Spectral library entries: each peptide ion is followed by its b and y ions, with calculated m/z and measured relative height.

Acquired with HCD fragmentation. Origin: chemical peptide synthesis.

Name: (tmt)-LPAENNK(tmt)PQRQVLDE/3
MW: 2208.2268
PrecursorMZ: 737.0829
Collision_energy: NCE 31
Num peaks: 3
343.254 100 b1+
613.369 67 b7++
933.997 100 y14++

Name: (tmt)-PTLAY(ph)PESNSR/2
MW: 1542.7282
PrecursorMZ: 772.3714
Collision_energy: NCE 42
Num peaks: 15
175.119 55 y1+
262.151 28 y2+
327.223 4 b1+
376.194 15 y3+
428.271 58 b2+
463.226 71 y4+
541.355 63 b3+
592.269 4 y5+
612.392 100 b4+
689.321 44 y6+
855.422 47 b5+
932.351 6 y7+
1003.388 13 y8+
1081.517 7 b7+
1116.472 7 y9+

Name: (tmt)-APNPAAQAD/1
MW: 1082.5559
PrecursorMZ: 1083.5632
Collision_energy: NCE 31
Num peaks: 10
301.207 89 b1+
398.260 11 b2+
512.303 100 b3+
572.267 81 y6+
609.356 13 b4+
680.393 62 b5+
751.430 70 b6+
783.363 63 y8+
879.489 78 b7+
950.526 48 b8+

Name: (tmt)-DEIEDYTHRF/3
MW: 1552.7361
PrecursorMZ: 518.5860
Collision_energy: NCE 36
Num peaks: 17
166.086 2 y1+
230.127 6 y3++
280.651 4 y4++
322.187 10 y2+
345.197 17 b1+
362.182 2 y5++
419.696 2 y6++
459.246 30 y3+
474.240 100 b2+
560.294 43 y4+
587.324 48 b3+
716.366 19 b4+
723.357 25 y5+
831.393 53 b5+
838.384 25 y6+
967.427 10 y7+
994.457 3 b6+

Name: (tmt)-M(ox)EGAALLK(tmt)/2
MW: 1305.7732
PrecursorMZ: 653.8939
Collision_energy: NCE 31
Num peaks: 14
376.276 100 y1+
377.206 37 b1+
489.360 58 y2+
506.248 41 b2+
563.270 10 b3+
602.444 48 y3+
634.307 24 b4+
673.481 53 y4+
705.344 29 b5+
744.518 14 y5+
801.540 85 y6+
818.428 35 b6+
930.582 66 y7+
931.512 33 b7+

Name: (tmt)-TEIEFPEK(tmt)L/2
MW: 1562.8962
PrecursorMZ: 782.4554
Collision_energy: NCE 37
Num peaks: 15
331.218 27 b1+
460.260 74 b2+
489.360 36 y2+
573.345 38 b3+
618.402 4 y3+
702.387 93 b4+
715.455 100 y4+
716.908 22 b8++
849.456 60 b5+
862.524 43 y5+
946.508 4 b6+
991.566 24 y6+
1075.551 10 b7+
1104.650 13 y7+
1233.693 10 y8+

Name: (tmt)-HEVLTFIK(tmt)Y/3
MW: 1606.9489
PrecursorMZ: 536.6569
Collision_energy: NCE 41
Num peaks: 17
182.081 2 y1+
184.118 2 b1++
248.639 16 b2++
298.174 16 b3++
354.716 4 b4++
367.229 35 b1+
405.240 2 b5++
496.272 100 b2+
539.339 74 y2+
595.340 74 b3+
652.423 31 y3+
708.424 22 b4+
799.492 17 y4+
809.472 11 b5+
900.539 10 y5+
956.540 1 b6+
1013.623 1 y6+

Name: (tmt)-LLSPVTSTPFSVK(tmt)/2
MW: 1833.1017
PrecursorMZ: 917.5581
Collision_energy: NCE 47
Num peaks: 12
343.254 100 b1+
376.276 39 y1+
456.338 40 b2+
475.344 9 y2+
543.370 28 b3+
562.376 11 y3+
640.423 1 b4+
709.445 2 y4+
739.492 4 b5+
806.497 11 y5+
840.539 3 b6+
927.571 2 b7+

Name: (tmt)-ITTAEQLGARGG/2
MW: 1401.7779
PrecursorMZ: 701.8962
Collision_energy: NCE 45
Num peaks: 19
133.061 5 y2+
289.162 22 y3+
343.254 100 b1+
360.199 15 y4+
417.220 31 y5+
444.302 42 b2+
480.249 5 y10++
530.305 23 y6+
545.350 60 b3+
616.387 80 b4+
658.363 52 y7+
745.429 72 b5+
787.406 11 y8+
858.443 11 y9+
873.488 39 b6+
959.490 12 y10+
986.572 3 b7+
1043.593 6 b8+
1060.538 28 y11+

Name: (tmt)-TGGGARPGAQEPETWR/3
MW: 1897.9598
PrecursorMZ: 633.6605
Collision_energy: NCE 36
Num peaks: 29
175.119 100 y1+
331.218 13 b1+
344.674 6 y5++
361.198 9 y2+
365.214 49 b6++
388.239 3 b2+
442.251 3 b8++
445.261 3 b3+
462.246 34 y3+
477.770 6 b9++
502.282 18 b4+
508.743 15 y8++
541.799 18 b10++
573.319 33 b5+
585.781 17 y10++
606.320 68 b11++
654.847 5 b12++
663.831 5 y11++
688.341 79 y5+
719.368 69 b13++
727.860 5 y13++
769.892 37 b14++
784.882 27 y15++
817.384 20 y6+
862.931 30 b15++
945.442 15 y7+
1016.480 8 y8+
1073.501 12 y9+
1170.554 66 y10+